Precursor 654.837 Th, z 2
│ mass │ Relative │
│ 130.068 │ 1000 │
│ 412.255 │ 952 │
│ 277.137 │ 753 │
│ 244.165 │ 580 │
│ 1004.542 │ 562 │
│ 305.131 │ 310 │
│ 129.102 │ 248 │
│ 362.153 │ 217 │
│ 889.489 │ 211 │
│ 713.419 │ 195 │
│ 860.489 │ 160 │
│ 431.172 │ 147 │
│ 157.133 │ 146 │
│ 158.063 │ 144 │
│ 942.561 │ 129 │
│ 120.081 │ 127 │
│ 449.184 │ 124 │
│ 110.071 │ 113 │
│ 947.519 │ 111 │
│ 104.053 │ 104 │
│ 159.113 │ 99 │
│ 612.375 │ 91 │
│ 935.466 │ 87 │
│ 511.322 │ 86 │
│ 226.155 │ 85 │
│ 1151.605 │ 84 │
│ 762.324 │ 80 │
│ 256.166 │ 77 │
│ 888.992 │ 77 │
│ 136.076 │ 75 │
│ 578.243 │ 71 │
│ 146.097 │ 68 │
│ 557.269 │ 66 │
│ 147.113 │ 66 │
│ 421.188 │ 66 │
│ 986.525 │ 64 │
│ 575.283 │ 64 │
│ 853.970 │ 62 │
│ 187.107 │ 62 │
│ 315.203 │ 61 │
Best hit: [Delta:H(2)C(2)]-MFGSFTTVPAPK
Reliability: 85%
Other candidates: other (confidence 15%)
PTMs: an acetaldehyde adduct on the N-terminus
Theoretical neutral mass: 1307.6584 Da
Bond coverage: 11 of 11
Protein: Polymer-forming cytoskeletal protein (Amuc_1454, B2UL03)
Observed mass: 1307.659 Da
Residues whose order the peaks leave open: none
Annotated peaks: 147.113 is y1, 244.165 is y2, 315.203 is y3, 412.255 is y4, 511.322 is y5, 612.375 is y6, 713.419 is y7, 860.489 is y8, 947.519 is y9, 1004.542 is y10, 1151.605 is y11, 158.063 is b1, 305.131 is b2, 362.153 is b3, 449.184 is b4, 129.102 is y1-H2O, 226.155 is y2-H2O, 986.525 is y10-H2O, 431.172 is b4-H2O, 578.243 is b5-H2O, 130.068 is a1, 277.137 is a2, 421.188 is a4, 104.053 is immonium M, 120.081 is immonium F

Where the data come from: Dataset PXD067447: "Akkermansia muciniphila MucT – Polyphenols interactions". This sample is of Akkermansia muciniphila ATCC BAA-835 origin. Sample details: strain: MucT (ATCC BAA-835); material: cells; medium: basal medium; treatment: vehicle control; time: 21 h. Digestion protease: trypsin. MS/MS on Orbitrap Exploris 480, fragmentation by HCD.